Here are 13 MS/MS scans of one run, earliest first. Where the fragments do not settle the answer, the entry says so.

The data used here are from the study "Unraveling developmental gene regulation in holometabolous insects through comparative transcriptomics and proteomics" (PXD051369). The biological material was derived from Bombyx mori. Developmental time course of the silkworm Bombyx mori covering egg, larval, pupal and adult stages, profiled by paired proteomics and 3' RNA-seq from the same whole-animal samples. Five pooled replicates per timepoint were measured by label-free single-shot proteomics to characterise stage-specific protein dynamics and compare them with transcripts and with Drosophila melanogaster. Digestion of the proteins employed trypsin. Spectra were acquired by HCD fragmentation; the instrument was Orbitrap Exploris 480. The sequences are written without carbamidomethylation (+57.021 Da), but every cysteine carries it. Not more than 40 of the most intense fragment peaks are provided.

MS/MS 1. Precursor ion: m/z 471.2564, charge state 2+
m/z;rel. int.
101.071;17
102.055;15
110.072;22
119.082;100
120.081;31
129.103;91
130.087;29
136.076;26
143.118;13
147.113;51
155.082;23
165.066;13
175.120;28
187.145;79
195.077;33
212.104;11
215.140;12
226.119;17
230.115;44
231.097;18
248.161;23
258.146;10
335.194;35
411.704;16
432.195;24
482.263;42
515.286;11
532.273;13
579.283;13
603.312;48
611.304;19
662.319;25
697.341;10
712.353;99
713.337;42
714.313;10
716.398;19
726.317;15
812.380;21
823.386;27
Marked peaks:
* 147.113 = y1 +K
* 532.273 = y5
* 603.312 = y6 +A
* 716.398 = y7 +I
* 155.082 = b2 +AT[Dehydrated]
* 226.119 = b3 +A
* 129.103 = y1-H2O
* 130.087 = y1-NH3
* 258.146 = y2-H2O
* 102.055 = imm. E
Call: AT[Dehydrated]AIANAAEK [0.85]
Modifications: dehydration on T2 | Chemical formula: C40H68N12O14 | Calculated mass: 940.4978 Da

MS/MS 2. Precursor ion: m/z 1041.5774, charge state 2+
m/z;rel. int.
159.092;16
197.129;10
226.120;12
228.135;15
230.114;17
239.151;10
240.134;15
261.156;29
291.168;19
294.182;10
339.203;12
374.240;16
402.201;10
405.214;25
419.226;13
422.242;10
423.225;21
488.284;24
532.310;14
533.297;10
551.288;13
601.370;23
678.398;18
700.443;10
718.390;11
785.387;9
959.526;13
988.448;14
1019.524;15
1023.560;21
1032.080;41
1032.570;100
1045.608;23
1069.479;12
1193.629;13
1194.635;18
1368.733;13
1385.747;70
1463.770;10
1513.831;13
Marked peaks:
* 261.156 = y2 +NK
* 374.240 = y3 +L
* 488.284 = y4 +N
* 601.370 = y5 +L
* 700.443 = y6 +V
* 1045.608 = y9 +PTF
* 1385.747 = y12 +PNE
* 1513.831 = y13 +K
* 226.120 = b2 +QP
* 339.203 = b3 +L
* 422.242 = b4-H2O
* 423.225 = b4-NH3
* 551.288 = b5-NH3
* 678.398 = b6-H2O
* 1019.524 = b9-NH3
* 1463.770 = b13-NH3
* 1032.080 = parent-H2O++
* 1032.570 = parent-NH3++
* 228.135 = internal LN
* 230.114 = internal TQ
Call: QPLTQKPNEPTFVLNLNK as its M+1 isotope [0.99]
Modifications: none | Chemical formula: C94H153N25O28 | Calculated mass: 2080.1317 Da

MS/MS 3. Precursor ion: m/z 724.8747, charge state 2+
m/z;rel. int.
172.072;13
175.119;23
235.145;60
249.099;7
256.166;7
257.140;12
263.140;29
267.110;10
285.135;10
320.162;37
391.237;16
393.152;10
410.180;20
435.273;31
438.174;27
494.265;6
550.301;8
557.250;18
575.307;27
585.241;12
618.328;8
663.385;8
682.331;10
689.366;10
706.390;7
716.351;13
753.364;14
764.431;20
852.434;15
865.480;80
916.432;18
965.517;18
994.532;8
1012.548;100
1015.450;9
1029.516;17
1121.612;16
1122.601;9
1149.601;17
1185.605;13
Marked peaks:
* 494.265 = y4
* 682.331 = y6 +GM
* 753.364 = y7 +A
* 916.432 = y8 +Y
* 1029.516 = y9 +L
* 1185.605 = y11 +GV
* 263.140 = b2 +YV
* 320.162 = b3 +G
* 618.328 = y6-CH4SO
* 689.366 = y7-CH4SO
* 852.434 = y8-CH4SO
* 965.517 = y9-CH4SO
* 1121.612 = y11-CH4SO
* 235.145 = a2
* 256.166 = internal VGV
Call: YVGVLYAGMM[Oxidation]VTK as its M+1 isotope [0.95]; alternatively YVGVLYAGM[Oxidation]MVTK as its M+1 isotope [0.05]
The site of the modification is ambiguous.
Modifications: oxidation on M10 | Chemical formula: C66H106N14O18S2 | Calculated mass: 1446.7251 Da

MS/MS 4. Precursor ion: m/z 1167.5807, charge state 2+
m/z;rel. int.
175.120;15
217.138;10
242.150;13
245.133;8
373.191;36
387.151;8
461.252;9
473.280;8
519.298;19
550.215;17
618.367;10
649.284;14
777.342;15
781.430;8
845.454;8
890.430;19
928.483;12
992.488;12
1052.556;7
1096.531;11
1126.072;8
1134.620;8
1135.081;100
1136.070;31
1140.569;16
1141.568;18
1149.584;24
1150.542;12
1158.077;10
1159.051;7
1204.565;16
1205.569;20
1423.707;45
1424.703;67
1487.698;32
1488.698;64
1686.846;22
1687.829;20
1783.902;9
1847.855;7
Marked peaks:
* 175.120 = y1 +R
* 461.252 = y4 +TGQ
* 992.488 = y9
* 1204.565 = y11 +PD
* 1487.698 = y13 +PW
* 245.133 = b2 +ML
* 373.191 = b3 +Q
* 845.454 = b8
* 928.483 = y9-CH4SO
* 1140.569 = y11-CH4SO
* 1423.707 = y13-CH4SO
* 217.138 = a2
* 1158.077 = parent-NH3++
* 1141.568 = y11-CH4SO iso1
* 1205.569 = y11 iso1
* 1424.703 = y13-CH4SO iso1
* 1488.698 = y13 iso1
Call: MLQLGSSKPWPDAM[Oxidation]EAITGQR as its M+2 isotope [0.90]
Modifications: oxidation on M14 | Chemical formula: C100H162N28O32S2 | Calculated mass: 2331.1351 Da

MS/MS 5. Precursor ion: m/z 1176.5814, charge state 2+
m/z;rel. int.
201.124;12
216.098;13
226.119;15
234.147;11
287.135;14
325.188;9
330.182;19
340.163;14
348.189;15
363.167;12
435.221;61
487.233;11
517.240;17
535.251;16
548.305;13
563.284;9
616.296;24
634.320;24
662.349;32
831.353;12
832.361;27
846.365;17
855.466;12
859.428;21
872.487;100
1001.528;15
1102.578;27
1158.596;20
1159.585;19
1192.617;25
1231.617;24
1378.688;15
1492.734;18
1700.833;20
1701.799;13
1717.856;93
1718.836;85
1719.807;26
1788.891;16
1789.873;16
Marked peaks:
* 234.147 = y2 +SK
* 548.305 = y5 +ISN
* 662.349 = y6 +N
* 872.487 = y8 +PI
* 1001.528 = y9 +E
* 1102.578 = y10 +T
* 1231.617 = y11 +E
* 1378.688 = y12 +F
* 1492.734 = y13 +N
* 1717.856 = y15 +PQ
* 1788.891 = y16 +A
* 201.124 = b2 +VT
* 348.189 = b3 +F
* 435.221 = b4 +S
* 563.284 = b5 +Q
* 634.320 = b6 +A
* 859.428 = b8 +PQ
* 855.466 = y8-NH3
* 1700.833 = y15-NH3
* 330.182 = b3-H2O
* 216.098 = internal SQ
* 226.119 = internal PQ
* 287.135 = internal SQA
* 325.188 = internal PIN
* 340.163 = internal PQN
* 363.167 = internal FSQ
* 487.233 = internal PQNF
Call: VTFSQAPQNFETEPINISNSK as its M+1 isotope [0.98]
Modifications: none | Chemical formula: C103H159N27O36 | Calculated mass: 2350.1441 Da

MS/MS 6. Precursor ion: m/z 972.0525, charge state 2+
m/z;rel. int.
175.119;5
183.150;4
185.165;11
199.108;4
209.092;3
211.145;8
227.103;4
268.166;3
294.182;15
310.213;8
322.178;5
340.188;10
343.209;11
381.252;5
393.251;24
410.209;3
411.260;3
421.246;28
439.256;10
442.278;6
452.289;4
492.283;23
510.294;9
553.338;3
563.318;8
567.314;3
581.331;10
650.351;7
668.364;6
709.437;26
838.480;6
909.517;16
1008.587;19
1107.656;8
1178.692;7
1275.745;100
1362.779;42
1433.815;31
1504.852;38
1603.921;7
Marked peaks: nothing assigned
Call: no confident match

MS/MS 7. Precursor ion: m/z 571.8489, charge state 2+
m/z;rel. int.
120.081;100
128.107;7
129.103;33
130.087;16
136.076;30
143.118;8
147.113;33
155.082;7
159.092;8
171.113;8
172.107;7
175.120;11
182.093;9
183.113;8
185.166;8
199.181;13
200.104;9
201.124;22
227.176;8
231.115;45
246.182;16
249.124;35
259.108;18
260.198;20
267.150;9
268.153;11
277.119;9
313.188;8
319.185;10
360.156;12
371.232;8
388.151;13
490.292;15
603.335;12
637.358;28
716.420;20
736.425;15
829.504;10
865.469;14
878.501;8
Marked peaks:
* 147.113 = y1 +K
* 246.182 = y2 +V
* 603.335 = y5 +LED
* 716.420 = y6 +L
* 829.504 = y7 +I
* 200.104 = b2 +QA
* 313.188 = b3 +L
* 129.103 = y1-H2O
* 130.087 = y1-NH3
* 182.093 = b2-H2O
* 878.501 = b8-H2O
* 172.107 = a2
Call: QALILLEDVK as its M+1 isotope [0.99]
Modifications: none | Chemical formula: C52H92N12O16 | Calculated mass: 1140.6754 Da

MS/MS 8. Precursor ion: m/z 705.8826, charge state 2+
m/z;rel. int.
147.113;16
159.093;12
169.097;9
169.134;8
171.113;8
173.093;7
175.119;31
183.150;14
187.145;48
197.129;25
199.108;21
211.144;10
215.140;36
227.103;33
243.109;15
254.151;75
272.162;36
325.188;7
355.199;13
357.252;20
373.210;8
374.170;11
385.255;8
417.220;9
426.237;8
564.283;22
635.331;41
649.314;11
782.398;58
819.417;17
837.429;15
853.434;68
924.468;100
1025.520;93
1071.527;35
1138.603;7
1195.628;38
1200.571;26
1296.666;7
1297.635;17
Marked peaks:
* 175.119 = y1 +R
* 417.220 = y3 +QN
* 564.283 = y4 +F
* 635.331 = y5 +A
* 782.398 = y6 +F
* 853.434 = y7 +A
* 924.468 = y8 +A
* 1025.520 = y9 +T
* 1138.603 = y10 +L
* 1195.628 = y11 +G
* 1296.666 = y12 +T
* 215.140 = b2 +LT
* 272.162 = b3 +G
* 197.129 = b2-H2O
* 254.151 = b3-H2O
* 187.145 = a2
* 171.113 = internal GL
* 173.093 = internal TA
* 243.109 = internal QN
* 373.210 = internal TGLT
Call: LTGLTAAFAFQNR as its M+1 isotope [0.99]
Modifications: none | Chemical formula: C64H100N18O18 | Calculated mass: 1408.7463 Da

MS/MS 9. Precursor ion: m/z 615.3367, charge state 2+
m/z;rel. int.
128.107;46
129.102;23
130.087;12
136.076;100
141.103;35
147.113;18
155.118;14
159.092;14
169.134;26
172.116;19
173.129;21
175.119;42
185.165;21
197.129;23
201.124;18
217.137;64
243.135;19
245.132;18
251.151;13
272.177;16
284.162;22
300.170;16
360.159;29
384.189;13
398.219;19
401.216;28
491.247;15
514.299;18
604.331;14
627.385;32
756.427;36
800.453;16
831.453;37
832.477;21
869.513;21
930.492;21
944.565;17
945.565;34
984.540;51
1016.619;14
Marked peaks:
* 175.119 = y1 +R
* 401.216 = y3 +PE
* 514.299 = y4 +I
* 627.385 = y5 +I
* 756.427 = y6 +E
* 869.513 = y7 +L
* 984.540 = y8 +D
* 245.132 = b2 +ML
* 360.159 = b3 +D
* 384.189 = y3-NH3
* 217.137 = a2
Call: MLDLEIIPER as its M+1 isotope [0.99]
Modifications: none | Chemical formula: C54H93N13O17S | Calculated mass: 1227.6533 Da

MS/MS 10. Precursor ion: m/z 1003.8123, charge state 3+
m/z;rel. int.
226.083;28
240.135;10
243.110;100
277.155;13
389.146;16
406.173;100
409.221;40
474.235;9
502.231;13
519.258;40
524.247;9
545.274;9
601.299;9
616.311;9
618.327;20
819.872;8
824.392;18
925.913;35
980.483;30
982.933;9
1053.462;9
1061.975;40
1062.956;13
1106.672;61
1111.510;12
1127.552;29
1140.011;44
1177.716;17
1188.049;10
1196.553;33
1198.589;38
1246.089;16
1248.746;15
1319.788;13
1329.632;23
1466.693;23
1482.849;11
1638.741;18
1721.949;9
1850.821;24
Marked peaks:
* 409.221 = y3 +SFR
* 524.247 = y4 +D
* 824.392 = y7 +NSV
* 980.483 = y9 +GV
* 1127.552 = y10 +F
* 1198.589 = y11 +A
* 1329.632 = y12 +M
* 1466.693 = y13 +H
* 1638.741 = y15 +GD
* 819.872 = y15++
* 1850.821 = y17 +PN[Deamidated]
* 925.913 = y17++
* 982.933 = y18++ +N
* 1061.975 = y20++ +GT
* 1111.510 = y21++ +V
* 1140.011 = y22++ +G
* 1196.553 = y23++ +L
* 1246.089 = y24++ +V
* 243.110 = b2 +NQ
* 406.173 = b3 +Y
* 519.258 = b4 +L
* 618.327 = b5 +V
* 1053.462 = y20-NH3++
* 1188.049 = y23-NH3++
* 226.083 = b2-NH3
* 389.146 = b3-NH3
* 502.231 = b4-NH3
* 601.299 = b5-NH3
* 277.155 = internal YL
Call: NQYLVLGVGTNPN[Deamidated]GDHMAFGVNSVDSFR [0.98]
Modifications: deamidation on N13 | Chemical formula: C131H197N37O43S | Calculated mass: 3008.4087 Da

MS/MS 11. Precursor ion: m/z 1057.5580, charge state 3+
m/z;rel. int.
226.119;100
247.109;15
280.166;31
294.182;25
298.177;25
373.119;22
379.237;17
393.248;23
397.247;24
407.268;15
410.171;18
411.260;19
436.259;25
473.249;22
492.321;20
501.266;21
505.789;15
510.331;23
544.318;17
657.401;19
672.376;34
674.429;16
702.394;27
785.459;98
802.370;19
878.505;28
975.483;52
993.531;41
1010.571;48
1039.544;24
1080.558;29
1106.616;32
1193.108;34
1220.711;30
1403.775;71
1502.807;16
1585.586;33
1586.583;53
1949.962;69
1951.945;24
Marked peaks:
* 294.182 = y2 +FK
* 407.268 = y3 +L
* 878.505 = y7
* 993.531 = y8 +D
* 1106.616 = y9 +I
* 1403.775 = y12 +PTV
* 702.394 = y12++
* 1949.962 = y17
* 975.483 = y17++
* 1080.558 = y19++ +PL
* 1193.108 = y21++ +PQ
* 411.260 = b4
* 510.331 = b5 +V
* 657.401 = b6 +F
* 785.459 = b7 +Q
* 1010.571 = b9 +PQ
* 1220.711 = b11 +PL
* 393.248 = b4-H2O
* 492.321 = b5-H2O
* 226.119 = internal QP
* 280.166 = internal PVT-H2O
* 298.177 = internal PVT
* 373.119 = internal PDC
* 397.247 = internal PVTV
* 436.259 = internal PQPL
* 544.318 = internal PVTVF
* 672.376 = internal PVTVFQ
Call: IPVTVFQPQPLPDCSSPTVIDEKDVLFK as its M+1 isotope [0.90]
Modifications: only the fixed ones | Chemical formula: C145H229N33O44S | Calculated mass: 3168.6417 Da

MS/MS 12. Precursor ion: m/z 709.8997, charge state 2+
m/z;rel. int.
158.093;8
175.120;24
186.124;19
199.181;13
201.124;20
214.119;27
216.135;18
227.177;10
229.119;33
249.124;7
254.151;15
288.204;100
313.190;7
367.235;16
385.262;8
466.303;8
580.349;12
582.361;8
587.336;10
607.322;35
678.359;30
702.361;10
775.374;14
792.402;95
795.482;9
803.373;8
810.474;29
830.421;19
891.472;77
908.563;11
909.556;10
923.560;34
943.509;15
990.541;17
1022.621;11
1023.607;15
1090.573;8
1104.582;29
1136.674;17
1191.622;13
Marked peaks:
* 175.120 = y1 +R
* 288.204 = y2 +L
* 385.262 = y3 +P
* 587.336 = y5 +AM
* 702.361 = y6 +D
* 830.421 = y7 +Q
* 943.509 = y8 +I
* 1090.573 = y9 +F
* 1191.622 = y10 +T
* 227.177 = b2 +LL
* 158.093 = y1-NH3
* 199.181 = a2
Call: LLTFIQDAMPLR as its M+1 isotope [0.99]
Modifications: none | Chemical formula: C65H108N16O17S | Calculated mass: 1416.7799 Da

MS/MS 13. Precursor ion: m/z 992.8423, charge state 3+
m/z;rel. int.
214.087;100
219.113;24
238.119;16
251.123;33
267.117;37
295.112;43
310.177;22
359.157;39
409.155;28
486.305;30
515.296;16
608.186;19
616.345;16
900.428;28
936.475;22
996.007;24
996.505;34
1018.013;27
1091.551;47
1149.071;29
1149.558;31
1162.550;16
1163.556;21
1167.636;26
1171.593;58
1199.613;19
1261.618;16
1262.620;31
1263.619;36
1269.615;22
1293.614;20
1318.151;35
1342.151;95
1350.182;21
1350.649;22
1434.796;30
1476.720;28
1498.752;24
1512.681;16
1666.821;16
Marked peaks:
* 515.296 = y4
* 616.345 = y5 +T
* 1666.821 = y14
* 996.007 = y17++ +PNI
* 359.157 = b3 +TEQ
* 996.505 = y17++ iso1
Call: TEQIVDVSLPNIGYDEICTVITPDRK as its M+1 isotope [0.60]